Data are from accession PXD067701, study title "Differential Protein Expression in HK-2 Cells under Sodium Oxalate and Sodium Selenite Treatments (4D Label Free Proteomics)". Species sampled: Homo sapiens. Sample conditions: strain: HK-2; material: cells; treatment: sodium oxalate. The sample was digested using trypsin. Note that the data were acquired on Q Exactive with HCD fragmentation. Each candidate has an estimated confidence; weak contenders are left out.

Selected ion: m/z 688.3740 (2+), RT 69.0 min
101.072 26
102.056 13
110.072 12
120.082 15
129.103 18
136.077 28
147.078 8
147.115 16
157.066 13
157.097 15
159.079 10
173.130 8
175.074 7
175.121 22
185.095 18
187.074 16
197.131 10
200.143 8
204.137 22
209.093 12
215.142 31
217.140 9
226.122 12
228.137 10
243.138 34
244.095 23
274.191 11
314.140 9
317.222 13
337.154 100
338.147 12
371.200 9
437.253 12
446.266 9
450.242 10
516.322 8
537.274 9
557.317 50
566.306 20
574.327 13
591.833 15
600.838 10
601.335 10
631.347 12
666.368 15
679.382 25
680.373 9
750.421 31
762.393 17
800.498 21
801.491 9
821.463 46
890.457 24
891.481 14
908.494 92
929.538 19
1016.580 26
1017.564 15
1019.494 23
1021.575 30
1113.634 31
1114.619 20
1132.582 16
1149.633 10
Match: EPQLSAALEYVR
How sure: 99%
Modified residues: none; Formula: C61H98N16O20; Theoretical neutral mass: 1374.7143 Da; Error: +13.9 ppm; Matched intensity: 48%; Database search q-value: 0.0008; Observed mass: 1374.733 Da; Cleavage: one end was not made by the enzyme
Annotated peaks: 175.121: y1, 274.191: y2, 437.253: y3, 679.382: y5, 750.421: y6, 821.463: y7, 908.494: y8, 1021.575: y9, 1149.633: y10, 891.481: y8-NH3, 566.306: y10-H2O^2, 209.093: b2-H2O, 337.154: b3-H2O, 450.242: b4-H2O, 537.274: b5-H2O, 102.056: a1, 159.079: int. SA, 215.142: int. LE-CO, 226.122: int. PQ, 243.138: int. LE, 101.072: imm(Q), 136.077: imm(Y)